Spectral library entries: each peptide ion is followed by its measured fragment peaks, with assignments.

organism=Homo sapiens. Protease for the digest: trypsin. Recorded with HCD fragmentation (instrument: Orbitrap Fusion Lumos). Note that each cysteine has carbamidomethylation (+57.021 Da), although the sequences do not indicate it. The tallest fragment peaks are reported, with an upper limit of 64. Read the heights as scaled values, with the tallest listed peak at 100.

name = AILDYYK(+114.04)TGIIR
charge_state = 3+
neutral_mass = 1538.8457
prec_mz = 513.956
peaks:
136.075, 25 imm Y
138.216, 5
147.113, 5
157.121, 5
157.133, 44 a2
175.118, 11 y1
178.211, 100
178.231, 18
185.129, 11 b2
188.387, 5
199.180, 18 internal IL-CO
201.123, 6
227.176, 8 internal IL
458.311, 17 y4
482.785, 8 y7++
507.262, 7
559.357, 36 y5
564.319, 8 y8++
564.816, 12
603.324, 12
603.815, 7
801.493, 22 y6
964.551, 13 y7
1002.503, 9
1128.612, 7
1535.119, 8
END
How sure: firm, 99%